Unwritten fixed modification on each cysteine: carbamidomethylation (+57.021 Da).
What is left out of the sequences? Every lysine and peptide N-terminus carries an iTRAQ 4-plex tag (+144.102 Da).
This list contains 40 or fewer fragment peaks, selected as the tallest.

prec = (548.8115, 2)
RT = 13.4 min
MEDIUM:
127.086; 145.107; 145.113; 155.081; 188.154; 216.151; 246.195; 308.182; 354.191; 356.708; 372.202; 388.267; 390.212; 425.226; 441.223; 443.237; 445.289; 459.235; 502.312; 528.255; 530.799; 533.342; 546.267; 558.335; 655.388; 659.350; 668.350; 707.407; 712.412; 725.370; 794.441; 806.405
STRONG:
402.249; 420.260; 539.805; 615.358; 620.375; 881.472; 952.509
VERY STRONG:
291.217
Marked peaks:
- 291.22: y1
- 539.81: parent-H2O 2+
- 420.26: y2
- 402.25: y2-H2O
- 620.38: y4
- 881.47: y7
- 707.41: y5
- 533.34: y3
- 806.41: b7
- 659.35: b6-H2O
- 459.24: b4-H2O
- 546.27: b5-H2O
- 372.20: b3-H2O
- 794.44: y6
- 216.15: b1
- 390.21: b3
- 188.15: a1
Leading candidate: ASSSSLEK (99%)
Modifications: only the fixed ones | Chemical formula: C40[13C]6H81N11[15N]2O17 | Mass error: +6.3 ppm | Share of listed intensity explained: 56% | Cleavages seen: 7 of 7 | Measured neutral mass: 1095.608 Da | Termini: one end was not made by the enzyme | Residues the ladder does not order: none

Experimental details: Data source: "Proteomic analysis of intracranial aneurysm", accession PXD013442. In terms of species, the sample is from Homo sapiens. Recorded for this sample: material: brain vessel tissue; groups in itraq mix: control and three intracranial aneurysm subgroups (pooled). Protease used: trypsin. MS instrument: LTQ Orbitrap | fragmentation: HCD.